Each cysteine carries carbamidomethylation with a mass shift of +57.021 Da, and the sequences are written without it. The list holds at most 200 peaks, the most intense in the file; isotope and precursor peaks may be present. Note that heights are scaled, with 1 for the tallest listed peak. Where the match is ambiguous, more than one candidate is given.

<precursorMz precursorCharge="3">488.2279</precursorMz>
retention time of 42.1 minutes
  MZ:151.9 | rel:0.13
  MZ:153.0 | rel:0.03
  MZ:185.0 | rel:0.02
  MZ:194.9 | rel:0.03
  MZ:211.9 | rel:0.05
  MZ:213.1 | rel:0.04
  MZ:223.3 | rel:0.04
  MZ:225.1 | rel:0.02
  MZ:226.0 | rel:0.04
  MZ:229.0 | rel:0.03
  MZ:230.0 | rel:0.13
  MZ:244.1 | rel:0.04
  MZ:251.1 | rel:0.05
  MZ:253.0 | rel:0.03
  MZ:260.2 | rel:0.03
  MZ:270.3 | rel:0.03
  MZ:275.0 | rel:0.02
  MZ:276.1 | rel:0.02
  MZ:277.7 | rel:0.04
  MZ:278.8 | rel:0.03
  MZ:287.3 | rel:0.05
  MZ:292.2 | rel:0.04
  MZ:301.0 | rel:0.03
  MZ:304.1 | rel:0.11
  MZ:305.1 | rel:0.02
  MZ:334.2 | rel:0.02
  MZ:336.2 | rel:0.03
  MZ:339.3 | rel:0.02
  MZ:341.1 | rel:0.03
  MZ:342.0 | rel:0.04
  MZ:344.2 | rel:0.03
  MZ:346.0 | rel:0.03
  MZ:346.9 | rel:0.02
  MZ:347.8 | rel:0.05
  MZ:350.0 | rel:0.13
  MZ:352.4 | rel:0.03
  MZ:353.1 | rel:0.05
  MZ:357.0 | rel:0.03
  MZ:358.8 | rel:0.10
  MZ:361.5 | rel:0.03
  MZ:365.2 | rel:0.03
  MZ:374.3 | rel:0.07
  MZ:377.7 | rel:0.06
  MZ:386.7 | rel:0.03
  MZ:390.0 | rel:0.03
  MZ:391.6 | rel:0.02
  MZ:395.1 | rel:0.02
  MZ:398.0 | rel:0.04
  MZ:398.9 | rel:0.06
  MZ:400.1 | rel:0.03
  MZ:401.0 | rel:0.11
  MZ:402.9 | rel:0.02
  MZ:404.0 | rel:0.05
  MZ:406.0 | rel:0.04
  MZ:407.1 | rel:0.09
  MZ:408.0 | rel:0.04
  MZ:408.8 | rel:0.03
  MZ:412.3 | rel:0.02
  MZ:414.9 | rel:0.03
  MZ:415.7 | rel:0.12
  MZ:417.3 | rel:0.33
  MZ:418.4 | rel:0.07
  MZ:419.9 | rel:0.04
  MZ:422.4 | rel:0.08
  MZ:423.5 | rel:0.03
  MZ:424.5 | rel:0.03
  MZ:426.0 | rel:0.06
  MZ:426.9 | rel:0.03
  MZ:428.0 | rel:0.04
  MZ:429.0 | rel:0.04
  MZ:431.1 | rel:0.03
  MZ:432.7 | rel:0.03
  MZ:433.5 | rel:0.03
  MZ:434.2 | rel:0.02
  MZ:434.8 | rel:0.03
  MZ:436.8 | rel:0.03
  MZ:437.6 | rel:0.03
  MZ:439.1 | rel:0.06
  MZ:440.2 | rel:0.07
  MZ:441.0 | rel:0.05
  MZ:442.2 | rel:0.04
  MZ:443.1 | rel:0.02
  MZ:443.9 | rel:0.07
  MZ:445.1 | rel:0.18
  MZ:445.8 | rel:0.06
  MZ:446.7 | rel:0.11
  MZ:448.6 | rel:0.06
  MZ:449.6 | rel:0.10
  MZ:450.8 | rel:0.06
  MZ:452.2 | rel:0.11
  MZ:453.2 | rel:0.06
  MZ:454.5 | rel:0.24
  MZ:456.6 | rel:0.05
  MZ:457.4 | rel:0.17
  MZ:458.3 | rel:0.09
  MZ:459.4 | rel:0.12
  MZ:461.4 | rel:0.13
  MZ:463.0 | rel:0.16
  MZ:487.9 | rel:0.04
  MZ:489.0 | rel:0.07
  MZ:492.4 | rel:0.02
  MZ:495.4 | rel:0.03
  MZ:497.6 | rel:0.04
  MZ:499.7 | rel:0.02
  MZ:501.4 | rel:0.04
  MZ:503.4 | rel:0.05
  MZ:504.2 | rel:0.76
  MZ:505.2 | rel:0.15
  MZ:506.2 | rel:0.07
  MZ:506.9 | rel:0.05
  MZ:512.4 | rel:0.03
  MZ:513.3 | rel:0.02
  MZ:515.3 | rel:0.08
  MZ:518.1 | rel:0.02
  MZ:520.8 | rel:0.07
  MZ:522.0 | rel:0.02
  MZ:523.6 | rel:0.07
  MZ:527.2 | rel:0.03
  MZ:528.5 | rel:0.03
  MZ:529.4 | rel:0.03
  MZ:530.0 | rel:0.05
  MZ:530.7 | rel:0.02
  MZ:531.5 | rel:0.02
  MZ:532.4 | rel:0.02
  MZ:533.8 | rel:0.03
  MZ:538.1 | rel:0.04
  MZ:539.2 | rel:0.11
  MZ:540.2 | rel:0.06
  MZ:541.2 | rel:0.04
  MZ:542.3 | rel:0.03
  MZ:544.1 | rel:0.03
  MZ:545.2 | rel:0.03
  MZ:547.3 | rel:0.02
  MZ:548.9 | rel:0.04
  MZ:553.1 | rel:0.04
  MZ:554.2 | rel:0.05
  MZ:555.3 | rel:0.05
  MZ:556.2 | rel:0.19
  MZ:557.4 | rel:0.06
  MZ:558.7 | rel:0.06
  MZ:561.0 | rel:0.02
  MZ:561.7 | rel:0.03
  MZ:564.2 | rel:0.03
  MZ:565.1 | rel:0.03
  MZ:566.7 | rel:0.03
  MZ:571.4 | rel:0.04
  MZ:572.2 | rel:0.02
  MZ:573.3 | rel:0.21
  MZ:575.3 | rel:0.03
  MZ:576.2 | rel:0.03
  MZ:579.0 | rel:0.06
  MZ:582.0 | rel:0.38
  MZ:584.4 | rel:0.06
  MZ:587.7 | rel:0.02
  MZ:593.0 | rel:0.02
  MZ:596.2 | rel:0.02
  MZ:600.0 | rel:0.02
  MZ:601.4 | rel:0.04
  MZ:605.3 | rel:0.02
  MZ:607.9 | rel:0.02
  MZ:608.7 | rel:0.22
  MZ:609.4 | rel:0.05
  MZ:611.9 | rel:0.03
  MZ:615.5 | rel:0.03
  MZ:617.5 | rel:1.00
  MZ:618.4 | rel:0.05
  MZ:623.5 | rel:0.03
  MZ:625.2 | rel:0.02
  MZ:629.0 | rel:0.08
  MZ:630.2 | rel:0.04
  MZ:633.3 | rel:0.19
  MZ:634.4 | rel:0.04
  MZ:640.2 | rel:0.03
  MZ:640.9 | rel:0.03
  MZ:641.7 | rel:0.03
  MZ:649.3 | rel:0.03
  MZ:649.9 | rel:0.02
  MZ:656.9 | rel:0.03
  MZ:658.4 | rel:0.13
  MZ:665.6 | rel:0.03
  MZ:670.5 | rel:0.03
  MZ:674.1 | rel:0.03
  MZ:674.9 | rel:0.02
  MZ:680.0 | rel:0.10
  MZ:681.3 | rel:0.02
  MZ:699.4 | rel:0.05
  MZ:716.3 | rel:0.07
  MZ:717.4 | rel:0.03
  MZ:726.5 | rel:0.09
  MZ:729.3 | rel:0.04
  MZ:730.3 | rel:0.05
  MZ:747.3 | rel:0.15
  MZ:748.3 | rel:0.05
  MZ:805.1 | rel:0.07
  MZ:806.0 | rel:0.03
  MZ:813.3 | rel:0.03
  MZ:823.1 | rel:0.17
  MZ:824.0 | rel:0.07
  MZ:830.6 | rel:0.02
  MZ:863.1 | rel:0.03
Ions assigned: [(304.1, "y2"), (417.3, "y3"), (504.2, "y4"), (633.3, "y5"), (747.3, "y6"), (454.5, "y7^2+"), (582.0, "y9^2+"), (617.5, "y10^2+"), (230.0, "b2"), (556.2, "b5"), (716.3, "b6"), (358.8, "b6^2+"), (415.7, "b7^2+"), (658.4, "b11^2+"), (539.2, "b5-NH3"), (418.4, "y3 iso1"), (505.2, "y4 iso1"), (557.4, "b5 iso1"), (634.4, "y5 iso1"), (717.4, "b6 iso1"), (748.3, "y6 iso1")]
Best candidate: DNARVCNESLRE (almost certain)
Modifications: only the fixed ones
Chemical formula: C56H95N21O23S
Calculated monoisotopic mass: 1461.6630 Da
Precursor error: -0.8 ppm
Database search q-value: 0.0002
Source protein: ATP-dependent 6-phosphofructokinase (pfk1, O42938)
Protein positions: 46-57
Precursor neutral mass: 1461.662 Da
Order taken from the database: D1-N2, R4-V5

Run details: The material is from Schizosaccharomyces pombe OY26. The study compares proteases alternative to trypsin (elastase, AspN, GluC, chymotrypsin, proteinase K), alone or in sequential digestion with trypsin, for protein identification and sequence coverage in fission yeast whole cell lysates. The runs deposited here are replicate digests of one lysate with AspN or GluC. Sample details: strain: oy26; material: whole cell lysate; extract: in-gel digest with AspN. The proteins underwent Asp-N digestion. The spectra come from LTQ Orbitrap Elite, and fragmentation was by CID. Fragment masses are of low resolution, good to about 0.5 m/z.